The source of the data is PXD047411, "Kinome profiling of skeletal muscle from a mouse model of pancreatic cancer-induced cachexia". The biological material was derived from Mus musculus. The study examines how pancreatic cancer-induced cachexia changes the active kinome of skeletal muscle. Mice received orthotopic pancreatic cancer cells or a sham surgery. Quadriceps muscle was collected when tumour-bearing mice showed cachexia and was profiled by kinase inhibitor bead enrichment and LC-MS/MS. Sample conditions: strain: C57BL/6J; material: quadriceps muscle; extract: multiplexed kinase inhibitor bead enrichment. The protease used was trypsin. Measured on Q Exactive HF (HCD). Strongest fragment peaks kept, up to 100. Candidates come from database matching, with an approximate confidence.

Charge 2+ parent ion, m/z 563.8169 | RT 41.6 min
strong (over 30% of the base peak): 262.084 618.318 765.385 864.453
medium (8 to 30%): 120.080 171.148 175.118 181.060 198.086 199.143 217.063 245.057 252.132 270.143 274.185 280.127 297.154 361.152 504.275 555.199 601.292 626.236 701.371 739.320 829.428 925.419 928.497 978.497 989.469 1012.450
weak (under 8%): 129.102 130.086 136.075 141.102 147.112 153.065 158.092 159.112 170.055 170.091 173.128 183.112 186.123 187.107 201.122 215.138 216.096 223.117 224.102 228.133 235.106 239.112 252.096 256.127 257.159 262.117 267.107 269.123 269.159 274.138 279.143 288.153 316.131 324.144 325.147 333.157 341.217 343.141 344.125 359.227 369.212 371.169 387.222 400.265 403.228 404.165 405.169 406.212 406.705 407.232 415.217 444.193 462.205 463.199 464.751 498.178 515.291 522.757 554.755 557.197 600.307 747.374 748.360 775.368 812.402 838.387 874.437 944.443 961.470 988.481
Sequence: VVVQWDRPK
Posterior probability: 85%
Alternatives: another sequence or form (15%)
Mods: none | Chemical formula: C52H83N15O13 | Matched intensity: 11% | Backbone bonds with an ion: 6 of 8 | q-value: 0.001 | Protein: Myomesin 2 (Myom2, Q14BI5) | Location: 628-636 | Organism: Mus musculus | Neutral mass: 1125.619 Da | Termini: one end was not made by the enzyme | Order not fixed by the main ion series: R7-P8
Assignments:
mz,ion
129.102,y1-H2O
130.086,y1-NH3
147.112,y1
171.148,a2
199.143,b2
400.265,y3
406.212,y6-H2O++
406.705,y6-NH3++
415.217,y6++
464.751,y7++
515.291,y4
701.371,y5
812.402,y6-NH3
829.428,y6
928.497,y7